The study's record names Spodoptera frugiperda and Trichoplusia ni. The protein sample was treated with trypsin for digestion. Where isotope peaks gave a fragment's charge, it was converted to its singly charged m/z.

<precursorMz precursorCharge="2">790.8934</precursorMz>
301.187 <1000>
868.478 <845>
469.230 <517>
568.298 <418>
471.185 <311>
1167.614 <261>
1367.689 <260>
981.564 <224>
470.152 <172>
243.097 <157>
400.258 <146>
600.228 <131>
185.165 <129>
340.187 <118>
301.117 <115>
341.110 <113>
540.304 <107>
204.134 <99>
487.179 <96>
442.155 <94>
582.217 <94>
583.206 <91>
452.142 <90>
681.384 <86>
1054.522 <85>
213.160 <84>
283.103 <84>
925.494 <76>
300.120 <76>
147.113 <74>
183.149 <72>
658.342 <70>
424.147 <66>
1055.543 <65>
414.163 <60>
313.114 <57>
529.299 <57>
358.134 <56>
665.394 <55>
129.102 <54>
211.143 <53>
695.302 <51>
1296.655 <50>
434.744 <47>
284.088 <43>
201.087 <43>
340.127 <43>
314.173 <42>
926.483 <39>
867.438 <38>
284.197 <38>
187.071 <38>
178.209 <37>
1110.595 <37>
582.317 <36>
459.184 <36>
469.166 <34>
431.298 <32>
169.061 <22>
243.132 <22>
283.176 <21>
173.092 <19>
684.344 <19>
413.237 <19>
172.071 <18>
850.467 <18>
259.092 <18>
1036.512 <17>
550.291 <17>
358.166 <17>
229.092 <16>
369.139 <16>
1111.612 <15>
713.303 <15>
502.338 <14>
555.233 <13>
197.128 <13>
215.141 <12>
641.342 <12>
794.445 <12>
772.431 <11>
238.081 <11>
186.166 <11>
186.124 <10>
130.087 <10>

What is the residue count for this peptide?
It has 15 residues.

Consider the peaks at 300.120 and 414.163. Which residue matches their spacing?
The spacing comes out at 114.043. That corresponds to asparagine (N), residue mass 114.043.

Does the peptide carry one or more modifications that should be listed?
Reportable modification: yes; acetylation on the N-terminus.

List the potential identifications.
* [+42.0106]-AEGNGEIPIEEVPGK - 99%

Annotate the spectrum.
147.113 = y1; 204.134 = y2; 301.187 = y3; 400.258 = y4; 529.299 = y5; 658.342 = y6; 868.478 = y8; 434.744 = y8²⁺; 981.564 = y9; 1110.595 = y10; 1167.614 = y11; 641.342 = y12²⁺; 243.097 = b2; 300.120 = b3; 414.163 = b4; 471.185 = b5; 600.228 = b6; 713.303 = b7; 129.102 = y1-H2O; 130.087 = y1-NH3; 186.124 = y2-H2O; 283.176 = y3-H2O; 850.467 = y8-H2O; 582.217 = b6-H2O; 583.206 = b6-NH3; 695.302 = b7-H2O; 169.061 = EG-H2O internal; 172.071 = GN internal; 183.149 = IP-CO internal; 187.071 = EG internal; 197.128 = VP internal; 211.143 = IP internal; 215.141 = EI-CO internal; 229.092 = GNG internal; 243.132 = EI internal; 259.092 = EE internal; 283.103 = EGN-H2O internal; 301.117 = EGN internal; 340.187 = EIP internal; 358.134 = EGNG internal; 469.230 = PIEE internal; 568.298 = PIEEV internal

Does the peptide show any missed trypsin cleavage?
Zero missed sites.